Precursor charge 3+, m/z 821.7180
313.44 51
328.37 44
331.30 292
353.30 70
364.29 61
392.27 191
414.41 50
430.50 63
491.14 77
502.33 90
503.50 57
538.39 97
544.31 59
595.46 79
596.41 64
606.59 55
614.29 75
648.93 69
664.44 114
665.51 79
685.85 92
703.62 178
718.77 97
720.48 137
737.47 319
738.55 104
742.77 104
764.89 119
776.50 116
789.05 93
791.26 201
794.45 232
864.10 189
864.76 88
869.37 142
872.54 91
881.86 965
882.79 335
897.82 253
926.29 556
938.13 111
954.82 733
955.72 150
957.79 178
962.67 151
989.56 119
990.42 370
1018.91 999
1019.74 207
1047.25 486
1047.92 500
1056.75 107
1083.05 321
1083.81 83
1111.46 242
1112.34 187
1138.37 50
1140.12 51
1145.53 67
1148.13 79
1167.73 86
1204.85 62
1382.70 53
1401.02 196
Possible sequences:
#1 GGAGGAGGAGGGVYLH(+57.02)SQSQPSSQYR: 0.30
#2 something unlisted: 0.70
Observed mass: 2462.132 Da
Peaks accounted for: 353.30 b6-H2O, 538.39 b9-H2O, 648.93 b16 2+, 737.47 y6, 738.55 y6 13C, 864.10 b20 2+, 869.37 y14 2+, 897.82 y15 2+, 926.29 y16 2+, 954.82 y17 2+, 989.56 b14, 990.42 y18 2+ or b23-H2O 2+, 1018.91 y19 2+, 1047.25 y20 2+, 1111.46 y22 2+, 1167.73 y10

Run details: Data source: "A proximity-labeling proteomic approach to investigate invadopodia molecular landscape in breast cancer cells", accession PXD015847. Sample organism: Homo sapiens. Conditions of this sample: strain: MDA-MB-231; material: cells; extract: avidin pulldown of biotinylated proteins. Enzymatic digestion was performed using trypsin. Instrument: LTQ Orbitrap Velos. Expect fragment mass errors of up to 0.5 m/z.